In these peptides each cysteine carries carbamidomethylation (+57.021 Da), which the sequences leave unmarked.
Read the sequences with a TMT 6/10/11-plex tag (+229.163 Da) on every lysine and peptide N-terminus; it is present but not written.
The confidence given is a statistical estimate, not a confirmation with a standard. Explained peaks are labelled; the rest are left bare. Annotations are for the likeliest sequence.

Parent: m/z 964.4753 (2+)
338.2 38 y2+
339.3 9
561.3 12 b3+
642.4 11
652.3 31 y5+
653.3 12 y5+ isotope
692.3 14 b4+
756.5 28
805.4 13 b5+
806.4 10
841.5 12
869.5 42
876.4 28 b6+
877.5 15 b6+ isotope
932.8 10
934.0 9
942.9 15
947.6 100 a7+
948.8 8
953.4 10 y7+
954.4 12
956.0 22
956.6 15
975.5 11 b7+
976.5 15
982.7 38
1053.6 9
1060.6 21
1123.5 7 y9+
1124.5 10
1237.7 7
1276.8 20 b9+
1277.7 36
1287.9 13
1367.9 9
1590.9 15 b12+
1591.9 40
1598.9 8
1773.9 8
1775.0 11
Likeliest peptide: TTEMLAVWDQADYR
Probability correct: 0.99
Modifications: only the fixed ones | Elemental formula: C82[13C]4H131N20[15N]O27S | Precursor mass error: +0.6 ppm | Intensity explained: 43% | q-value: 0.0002 | Taxon: Paratrimastix pyriformis | Order taken from the database: T1-E3, W8-D9, Q10-D12, Y13-R14

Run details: The material is from Paratrimastix pyriformis. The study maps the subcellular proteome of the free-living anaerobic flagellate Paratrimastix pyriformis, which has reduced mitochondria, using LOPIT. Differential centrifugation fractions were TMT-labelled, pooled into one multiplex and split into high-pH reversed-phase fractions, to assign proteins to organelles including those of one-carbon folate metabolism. Conditions of this sample: material: cells; tmt channels: differential centrifugation subcellular fractions (LOPIT). Protease for the digest: trypsin. Run on Orbitrap Fusion, fragmented with CID. Fragment masses are of low resolution, good to about 0.5 m/z.